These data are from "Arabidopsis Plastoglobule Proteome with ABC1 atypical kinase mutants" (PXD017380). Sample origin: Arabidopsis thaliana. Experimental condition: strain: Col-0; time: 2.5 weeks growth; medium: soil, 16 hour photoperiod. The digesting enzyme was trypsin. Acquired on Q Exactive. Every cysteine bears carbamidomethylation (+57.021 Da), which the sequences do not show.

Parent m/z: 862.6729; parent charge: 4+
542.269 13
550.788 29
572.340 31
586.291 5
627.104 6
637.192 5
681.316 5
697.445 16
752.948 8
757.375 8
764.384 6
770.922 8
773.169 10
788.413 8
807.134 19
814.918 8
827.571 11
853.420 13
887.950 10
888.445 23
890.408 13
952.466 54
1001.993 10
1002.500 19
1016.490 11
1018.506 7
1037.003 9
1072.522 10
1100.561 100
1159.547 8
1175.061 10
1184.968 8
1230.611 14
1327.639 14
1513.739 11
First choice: KESSTEEVKPSASIATEEVSEEPNTSEPQVTK - 0.90
Calculated mass: 3446.6424 Da
Mass error: +5.8 ppm
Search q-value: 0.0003
Measured neutral mass: 3446.662 Da
Order taken from the database: K1-V8, P10-E17, S20-E22, P23-T25, S26-E27, P28-K32
Identified fragments:
* 542.27 = y10-NH3^2
* 550.79 = y10^2
* 572.34 = y5
* 764.38 = b15-NH3^2
* 788.41 = y7
* 853.42 = y24^3
* 887.95 = b17^2
* 890.41 = b8
* 952.47 = b18^2
* 1001.99 = b19^2
* 1002.50 = b19^2 isotope
* 1018.51 = b9
* 1037.00 = b20-NH3^2
* 1100.56 = y10